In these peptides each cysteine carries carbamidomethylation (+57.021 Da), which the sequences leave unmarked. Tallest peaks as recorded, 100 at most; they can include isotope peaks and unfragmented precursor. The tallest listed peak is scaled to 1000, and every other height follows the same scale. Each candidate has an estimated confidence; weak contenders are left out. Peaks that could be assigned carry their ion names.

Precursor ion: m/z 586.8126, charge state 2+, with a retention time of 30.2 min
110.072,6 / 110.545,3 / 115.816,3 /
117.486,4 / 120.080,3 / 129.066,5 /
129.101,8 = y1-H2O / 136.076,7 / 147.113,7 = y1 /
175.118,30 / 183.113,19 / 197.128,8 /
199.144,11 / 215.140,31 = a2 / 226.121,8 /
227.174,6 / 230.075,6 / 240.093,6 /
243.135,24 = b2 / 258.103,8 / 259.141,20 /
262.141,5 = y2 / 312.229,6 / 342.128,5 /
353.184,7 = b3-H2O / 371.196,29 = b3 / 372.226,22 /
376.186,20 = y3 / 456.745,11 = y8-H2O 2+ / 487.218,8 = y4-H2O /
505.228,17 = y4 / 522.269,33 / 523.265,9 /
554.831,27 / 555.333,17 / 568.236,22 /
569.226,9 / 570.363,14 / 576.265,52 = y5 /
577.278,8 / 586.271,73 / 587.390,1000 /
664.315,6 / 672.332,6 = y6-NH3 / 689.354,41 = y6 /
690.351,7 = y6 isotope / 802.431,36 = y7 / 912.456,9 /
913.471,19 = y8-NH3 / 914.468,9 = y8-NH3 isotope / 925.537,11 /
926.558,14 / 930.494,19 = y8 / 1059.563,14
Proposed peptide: IEQLLAENDK - 0.99
PTMs: none | Elemental formula: C50H85N13O19 | Precursor error: +1.9 ppm | Bond coverage: 8 of 9 | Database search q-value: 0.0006 | Neutral mass: 1171.611 Da | Residues the ladder does not order: I1-E2

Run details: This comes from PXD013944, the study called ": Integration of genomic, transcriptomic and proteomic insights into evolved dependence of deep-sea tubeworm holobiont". Recorded for this sample: organism: Paraescarpia echinospica with endosymbiont; material: trophosome; setting: deep-sea cold seep. The peptides come from proteins digested with trypsin. The data come from LTQ Orbitrap.